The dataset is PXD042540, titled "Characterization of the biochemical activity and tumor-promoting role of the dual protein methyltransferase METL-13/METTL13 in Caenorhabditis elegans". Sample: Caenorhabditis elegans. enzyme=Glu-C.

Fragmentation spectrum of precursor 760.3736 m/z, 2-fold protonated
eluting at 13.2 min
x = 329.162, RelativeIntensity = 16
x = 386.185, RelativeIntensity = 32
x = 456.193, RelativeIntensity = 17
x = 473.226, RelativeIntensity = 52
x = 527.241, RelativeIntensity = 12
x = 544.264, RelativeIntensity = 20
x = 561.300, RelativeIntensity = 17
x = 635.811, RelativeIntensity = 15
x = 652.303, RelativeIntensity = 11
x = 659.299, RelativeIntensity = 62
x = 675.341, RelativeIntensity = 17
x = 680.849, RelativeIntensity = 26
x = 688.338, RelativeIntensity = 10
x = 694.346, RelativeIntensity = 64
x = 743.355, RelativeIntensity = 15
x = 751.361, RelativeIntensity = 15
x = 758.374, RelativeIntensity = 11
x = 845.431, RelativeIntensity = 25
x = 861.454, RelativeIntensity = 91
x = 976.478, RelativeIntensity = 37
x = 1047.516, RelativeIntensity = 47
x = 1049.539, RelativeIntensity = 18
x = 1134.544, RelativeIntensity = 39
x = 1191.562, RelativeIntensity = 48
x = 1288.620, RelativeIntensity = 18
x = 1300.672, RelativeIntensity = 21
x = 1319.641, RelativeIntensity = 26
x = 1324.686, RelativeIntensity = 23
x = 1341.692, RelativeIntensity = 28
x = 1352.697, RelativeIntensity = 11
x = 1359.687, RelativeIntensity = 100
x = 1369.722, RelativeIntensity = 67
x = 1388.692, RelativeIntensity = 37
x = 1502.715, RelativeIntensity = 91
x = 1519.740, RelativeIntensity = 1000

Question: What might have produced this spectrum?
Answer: ISMKTNSVDASGPVN - very strong, 99%

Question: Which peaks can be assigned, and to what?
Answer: y5 (473.226); y6-NH3 (527.241); y6 (544.264); b5 (561.300); b13-H2O^2+ (635.811); y7 (659.299); b6 (675.341); b14^2+ (694.346); precursor-H2O^2+ (751.361); y8 (758.374); b8 (861.454); b9 (976.478); b10 (1047.516); b11 (1134.544); b12 (1191.562); b13 (1288.620); y13 (1319.641); precursor (1519.740)

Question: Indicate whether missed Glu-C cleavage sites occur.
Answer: Zero missed sites.

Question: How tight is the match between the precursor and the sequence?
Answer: Calc. m/z 760.3747, error -1.4 ppm.